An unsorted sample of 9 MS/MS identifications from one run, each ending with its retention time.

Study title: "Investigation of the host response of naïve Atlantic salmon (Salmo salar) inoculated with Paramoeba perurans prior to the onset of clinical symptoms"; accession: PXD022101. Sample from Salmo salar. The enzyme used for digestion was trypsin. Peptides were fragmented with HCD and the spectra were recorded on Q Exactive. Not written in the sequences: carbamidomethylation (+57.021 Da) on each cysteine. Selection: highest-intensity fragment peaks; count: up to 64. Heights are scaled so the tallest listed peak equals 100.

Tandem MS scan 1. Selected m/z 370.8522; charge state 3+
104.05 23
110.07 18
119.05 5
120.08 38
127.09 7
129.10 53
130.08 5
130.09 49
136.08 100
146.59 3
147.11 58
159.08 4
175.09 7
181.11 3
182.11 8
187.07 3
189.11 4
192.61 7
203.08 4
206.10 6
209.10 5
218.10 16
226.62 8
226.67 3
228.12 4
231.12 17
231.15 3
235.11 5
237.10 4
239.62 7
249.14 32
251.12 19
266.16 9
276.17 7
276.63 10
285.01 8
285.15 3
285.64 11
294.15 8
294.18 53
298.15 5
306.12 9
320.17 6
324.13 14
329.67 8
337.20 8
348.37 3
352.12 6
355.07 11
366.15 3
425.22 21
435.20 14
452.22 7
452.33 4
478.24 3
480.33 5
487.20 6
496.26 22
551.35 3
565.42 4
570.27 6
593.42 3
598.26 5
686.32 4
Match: KHADYAMFK
Confidence: high
Assignments:
* 104.05 = immonium M
* 110.07 = immonium H
* 120.08 = immonium F
* 129.10 = y1-H2O
* 130.09 = y1-NH3
* 136.08 = immonium Y
* 147.11 = y1
* 159.08 = int. AD-CO
* 175.09 = int. AM-CO
* 181.11 = int. HA-CO
* 187.07 = int. AD
* 203.08 = int. AM
* 209.10 = int. HA
* 218.10 = b4-NH3²⁺
* 226.62 = b4²⁺
* 235.11 = int. YA
* 249.14 = b2-NH3
* 266.16 = b2
* 276.17 = y2-H2O
* 294.18 = y2
* 320.17 = b3-NH3
* 324.13 = int. HAD
* 337.20 = b3
* 366.15 = int. YAM
* 425.22 = y3
* 435.20 = b4-NH3
* 452.22 = b4
* 487.20 = int. HADY
* 496.26 = y4
* 598.26 = b5-NH3
* 686.32 = b6
Retention time: 15.1 min

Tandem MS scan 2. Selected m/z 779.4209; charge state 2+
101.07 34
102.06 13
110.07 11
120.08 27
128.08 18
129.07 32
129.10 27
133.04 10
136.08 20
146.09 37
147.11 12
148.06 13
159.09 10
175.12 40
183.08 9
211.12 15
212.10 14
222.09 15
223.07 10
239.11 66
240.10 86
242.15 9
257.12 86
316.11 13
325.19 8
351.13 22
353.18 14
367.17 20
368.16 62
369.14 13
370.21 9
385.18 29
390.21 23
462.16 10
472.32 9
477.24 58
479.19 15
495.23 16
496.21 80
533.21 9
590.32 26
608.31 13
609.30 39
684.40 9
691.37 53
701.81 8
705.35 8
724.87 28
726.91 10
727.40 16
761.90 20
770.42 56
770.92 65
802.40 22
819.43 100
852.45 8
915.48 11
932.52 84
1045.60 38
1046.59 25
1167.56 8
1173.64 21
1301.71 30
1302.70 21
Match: QQQQLIQTLSSQR
Confidence: high
Assignments:
* 101.07 = a1
* 175.12 = y1
* 239.11 = b2-H2O
* 240.10 = b2-NH3
* 242.15 = int. QL
* 257.12 = b2
* 367.17 = b3-H2O
* 368.16 = b3-NH3
* 370.21 = int. QQL
* 385.18 = b3
* 390.21 = y3
* 477.24 = y4
* 495.23 = b4-H2O
* 496.21 = b4-NH3
* 590.32 = y5
* 608.31 = b5-H2O
* 609.30 = b5-NH3
* 691.37 = y6
* 770.42 = parent-H2O²⁺
* 770.92 = parent-H2O²⁺ isotope
* 802.40 = y7-NH3
* 819.43 = y7
* 932.52 = y8
* 1045.60 = y9
* 1173.64 = y10
* 1301.71 = y11
Retention time: 29.6 min

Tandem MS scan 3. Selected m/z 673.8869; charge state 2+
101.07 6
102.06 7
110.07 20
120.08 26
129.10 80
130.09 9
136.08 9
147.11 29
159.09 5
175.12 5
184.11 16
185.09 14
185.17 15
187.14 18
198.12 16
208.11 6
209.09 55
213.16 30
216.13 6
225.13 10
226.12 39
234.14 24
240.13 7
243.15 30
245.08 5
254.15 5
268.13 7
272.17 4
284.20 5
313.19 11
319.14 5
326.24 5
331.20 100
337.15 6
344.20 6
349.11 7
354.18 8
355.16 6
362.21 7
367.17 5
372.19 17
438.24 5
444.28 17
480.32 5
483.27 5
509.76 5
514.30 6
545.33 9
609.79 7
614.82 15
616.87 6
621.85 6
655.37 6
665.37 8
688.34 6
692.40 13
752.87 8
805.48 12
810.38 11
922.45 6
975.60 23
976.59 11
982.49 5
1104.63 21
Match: NKEGLIFTLPSK
Confidence: high
Assignments:
* 102.06 = immonium E
* 120.08 = immonium F
* 129.10 = y1-H2O
* 130.09 = y1-NH3
* 147.11 = y1
* 185.09 = int. PS
* 216.13 = y2-H2O
* 225.13 = b2-H2O
* 226.12 = b2-NH3
* 234.14 = y2
* 243.15 = b2
* 284.20 = int. GLI
* 313.19 = y3-H2O
* 331.20 = y3
* 344.20 = a3
* 354.18 = b3-H2O
* 355.16 = b3-NH3
* 362.21 = int. IFT
* 372.19 = b3
* 444.28 = y4
* 545.33 = y5
* 616.87 = y11²⁺
* 655.37 = b6
* 665.37 = parent-NH3²⁺
* 692.40 = y6
* 805.48 = y7
* 975.60 = y9
* 1104.63 = y10
Retention time: 34.0 min

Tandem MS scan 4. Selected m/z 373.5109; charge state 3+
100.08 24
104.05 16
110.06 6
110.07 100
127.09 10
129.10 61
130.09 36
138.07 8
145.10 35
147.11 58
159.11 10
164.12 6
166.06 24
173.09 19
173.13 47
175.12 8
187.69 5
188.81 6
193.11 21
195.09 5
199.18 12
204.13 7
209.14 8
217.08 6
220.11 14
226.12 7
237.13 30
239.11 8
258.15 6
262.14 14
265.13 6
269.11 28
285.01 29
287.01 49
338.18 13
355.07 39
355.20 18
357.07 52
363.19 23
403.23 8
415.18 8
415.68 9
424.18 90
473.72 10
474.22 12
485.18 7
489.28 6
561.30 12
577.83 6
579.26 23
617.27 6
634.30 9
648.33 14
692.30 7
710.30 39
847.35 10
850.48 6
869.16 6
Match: ATVHMSETDK
Confidence: high
Assignments:
* 104.05 = immonium M
* 110.07 = immonium H
* 129.10 = y1-H2O
* 130.09 = y1-NH3
* 145.10 = a2
* 147.11 = y1
* 173.09 = b2
* 209.14 = int. VH-CO
* 217.08 = int. SE
* 237.13 = int. VH
* 262.14 = y2
* 269.11 = int. HM
* 338.18 = int. TVH
* 363.19 = y3
* 415.18 = y7-H2O²⁺
* 424.18 = y7²⁺
* 473.72 = y8²⁺
* 474.22 = y4-H2O
* 485.18 = int. HMSE
* 579.26 = y5
* 692.30 = y6-H2O
* 710.30 = y6
Retention time: 9.2 min

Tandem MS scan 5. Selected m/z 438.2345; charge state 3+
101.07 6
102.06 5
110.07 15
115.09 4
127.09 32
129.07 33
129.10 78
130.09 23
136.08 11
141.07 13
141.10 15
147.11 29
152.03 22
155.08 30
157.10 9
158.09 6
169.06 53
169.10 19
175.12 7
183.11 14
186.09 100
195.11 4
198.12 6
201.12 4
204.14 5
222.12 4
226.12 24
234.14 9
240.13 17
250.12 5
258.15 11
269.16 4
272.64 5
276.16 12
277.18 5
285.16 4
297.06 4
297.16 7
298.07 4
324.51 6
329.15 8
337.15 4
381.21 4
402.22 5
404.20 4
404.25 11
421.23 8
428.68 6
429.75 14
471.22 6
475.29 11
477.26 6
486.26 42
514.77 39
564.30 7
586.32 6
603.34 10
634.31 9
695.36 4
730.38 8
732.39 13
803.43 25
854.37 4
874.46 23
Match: GQVGPAAEQAKEK
Confidence: high
Assignments:
* 101.07 = immonium Q
* 102.06 = immonium E
* 127.09 = int. GP-CO
* 129.10 = y1-H2O
* 130.09 = y1-NH3
* 141.10 = int. PA-CO
* 147.11 = y1
* 155.08 = int. GP
* 157.10 = int. VG
* 158.09 = a2
* 169.06 = b2-NH3
* 169.10 = int. PA
* 186.09 = b2
* 226.12 = int. GPA
* 240.13 = int. PAA
* 258.15 = y2-H2O
* 276.16 = y2
* 285.16 = b3
* 297.16 = int. GPAA
* 329.15 = int. AEQ
* 402.22 = y7²⁺
* 404.25 = y3
* 475.29 = y4
* 477.26 = y9-H2O²⁺
* 486.26 = y9²⁺
* 514.77 = y10²⁺
* 564.30 = y11²⁺
* 586.32 = y5-NH3
* 603.34 = y5
* 732.39 = y6
* 803.43 = y7
* 874.46 = y8
Retention time: 8.8 min

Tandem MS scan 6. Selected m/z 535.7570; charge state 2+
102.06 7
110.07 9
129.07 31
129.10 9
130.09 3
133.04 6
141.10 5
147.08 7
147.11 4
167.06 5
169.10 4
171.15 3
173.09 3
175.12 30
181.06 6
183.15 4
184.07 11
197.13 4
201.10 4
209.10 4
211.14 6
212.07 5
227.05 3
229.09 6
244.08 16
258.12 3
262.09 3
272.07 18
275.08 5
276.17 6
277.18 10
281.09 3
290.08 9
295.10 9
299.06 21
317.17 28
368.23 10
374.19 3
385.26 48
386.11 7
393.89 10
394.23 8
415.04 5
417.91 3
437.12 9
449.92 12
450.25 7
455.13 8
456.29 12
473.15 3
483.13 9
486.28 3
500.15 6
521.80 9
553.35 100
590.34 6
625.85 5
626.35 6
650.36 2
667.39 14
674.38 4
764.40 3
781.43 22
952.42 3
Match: ECNNPAPLR
Confidence: high
Assignments:
* 102.06 = a1
* 133.04 = immonium C(cam)
* 141.10 = int. PA-CO
* 169.10 = int. PA
* 175.12 = y1
* 183.15 = int. PL-CO
* 201.10 = int. NN-CO
* 211.14 = int. PL
* 229.09 = int. NN
* 262.09 = a2
* 272.07 = b2-H2O
* 275.08 = int. CN
* 277.18 = y5²⁺
* 290.08 = b2
* 368.23 = y3-NH3
* 385.26 = y3
* 386.11 = b3-H2O
* 456.29 = y4
* 500.15 = b4-H2O
* 553.35 = y5
* 650.36 = y6-NH3
* 667.39 = y6
* 764.40 = y7-NH3
* 781.43 = y7
Retention time: 13.8 min

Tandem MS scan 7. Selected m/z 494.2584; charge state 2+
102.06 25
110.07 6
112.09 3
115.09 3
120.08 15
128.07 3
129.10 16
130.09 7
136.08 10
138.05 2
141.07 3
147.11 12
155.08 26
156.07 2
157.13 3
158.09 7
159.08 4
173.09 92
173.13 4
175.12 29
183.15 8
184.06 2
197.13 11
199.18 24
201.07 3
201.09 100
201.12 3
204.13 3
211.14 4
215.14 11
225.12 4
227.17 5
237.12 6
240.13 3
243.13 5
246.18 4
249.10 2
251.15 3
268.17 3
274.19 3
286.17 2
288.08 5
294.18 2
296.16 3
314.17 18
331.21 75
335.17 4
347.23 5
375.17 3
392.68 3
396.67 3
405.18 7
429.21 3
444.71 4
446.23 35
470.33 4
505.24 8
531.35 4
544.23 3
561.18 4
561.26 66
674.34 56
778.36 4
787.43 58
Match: AELLDDGVR
Confidence: high
Assignments:
* 102.06 = immonium E
* 112.09 = immonium R-NH3
* 158.09 = y1-NH3
* 173.09 = a2
* 175.12 = y1
* 199.18 = int. LL-CO
* 201.09 = b2
* 215.14 = int. EL-CO
* 225.12 = int. EL-H2O
* 227.17 = int. LL
* 243.13 = int. EL
* 274.19 = y2
* 286.17 = a3
* 288.08 = int. DDG
* 314.17 = b3
* 331.21 = y3
* 429.21 = y4-NH3
* 446.23 = y4
* 544.23 = y5-NH3
* 561.26 = y5
* 674.34 = y6
* 787.43 = y7
Retention time: 23.5 min

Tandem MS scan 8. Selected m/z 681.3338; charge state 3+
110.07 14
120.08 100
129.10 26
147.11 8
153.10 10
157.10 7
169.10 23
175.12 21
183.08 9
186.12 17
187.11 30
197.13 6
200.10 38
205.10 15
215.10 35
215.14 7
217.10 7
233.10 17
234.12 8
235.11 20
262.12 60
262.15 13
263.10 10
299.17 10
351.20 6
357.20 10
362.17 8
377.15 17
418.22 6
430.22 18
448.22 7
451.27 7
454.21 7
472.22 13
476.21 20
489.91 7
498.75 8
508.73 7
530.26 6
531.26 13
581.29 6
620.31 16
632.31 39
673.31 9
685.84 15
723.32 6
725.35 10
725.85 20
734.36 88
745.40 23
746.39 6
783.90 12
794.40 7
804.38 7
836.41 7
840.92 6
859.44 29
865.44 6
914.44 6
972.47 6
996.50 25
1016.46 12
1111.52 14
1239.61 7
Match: VDFNVPMKDHNITNNQR
Confidence: high
Assignments:
* 110.07 = immonium H
* 120.08 = immonium F
* 175.12 = y1
* 187.11 = a2
* 197.13 = int. VP
* 215.10 = b2
* 215.14 = int. IT
* 234.12 = int. FN-CO
* 235.11 = int. DF-CO
* 262.12 = int. FN
* 263.10 = int. DF
* 357.20 = int. PMK
* 362.17 = b3
* 377.15 = int. DFN
* 430.22 = y7²⁺
* 448.22 = a4
* 472.22 = int. PMKD
* 476.21 = b4
* 498.75 = y8²⁺
* 531.26 = y4
* 620.31 = y10²⁺
* 632.31 = y5
* 685.84 = y11²⁺
* 723.32 = int. PMKDHN
* 725.35 = y12-H2O²⁺
* 725.85 = y12-NH3²⁺
* 734.36 = y12²⁺
* 745.40 = y6
* 783.90 = y13²⁺
* 804.38 = b14-H2O²⁺
* 840.92 = y14²⁺
* 859.44 = y7
* 914.44 = y15²⁺
* 996.50 = y8
* 1111.52 = y9
* 1239.61 = y10
Retention time: 26.5 min

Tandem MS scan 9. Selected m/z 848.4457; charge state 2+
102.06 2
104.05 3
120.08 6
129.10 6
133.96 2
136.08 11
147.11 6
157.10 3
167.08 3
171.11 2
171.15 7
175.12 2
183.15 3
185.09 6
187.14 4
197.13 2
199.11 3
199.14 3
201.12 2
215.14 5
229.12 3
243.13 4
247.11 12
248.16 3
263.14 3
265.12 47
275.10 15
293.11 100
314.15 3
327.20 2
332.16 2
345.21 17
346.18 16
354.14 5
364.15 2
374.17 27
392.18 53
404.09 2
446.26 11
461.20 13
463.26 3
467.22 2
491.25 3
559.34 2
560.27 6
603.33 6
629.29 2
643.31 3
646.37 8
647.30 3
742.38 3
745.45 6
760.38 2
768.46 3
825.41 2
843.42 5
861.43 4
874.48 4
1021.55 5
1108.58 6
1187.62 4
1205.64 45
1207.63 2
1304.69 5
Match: EYVVPSFEVSLTPTK
Confidence: high
Assignments:
* 102.06 = a1
* 120.08 = immonium F
* 129.10 = y1-H2O
* 136.08 = immonium Y
* 147.11 = y1
* 157.10 = int. PS-CO
* 167.08 = int. PS-H2O
* 171.11 = int. TP-CO
* 171.15 = int. VV-CO
* 185.09 = int. PS
* 187.14 = int. LT-CO
* 197.13 = int. VP
* 199.11 = int. TP
* 199.14 = int. VV
* 201.12 = int. SL
* 215.14 = int. LT
* 229.12 = int. EV
* 248.16 = y2
* 263.14 = int. YV
* 265.12 = a2
* 275.10 = b2-H2O
* 293.11 = b2
* 314.15 = int. PSF-H2O
* 327.20 = y3-H2O
* 332.16 = int. PSF
* 345.21 = y3
* 364.15 = int. SFE
* 374.17 = b3-H2O
* 392.18 = b3
* 446.26 = y4
* 461.20 = int. PSFE
* 463.26 = a4
* 491.25 = b4
* 559.34 = y5
* 560.27 = int. PSFEV
* 603.33 = y11²⁺
* 646.37 = y6
* 745.45 = y7
* 874.48 = y8
* 1021.55 = y9
* 1108.58 = y10
* 1187.62 = y11-H2O
* 1205.64 = y11
Retention time: 44.4 min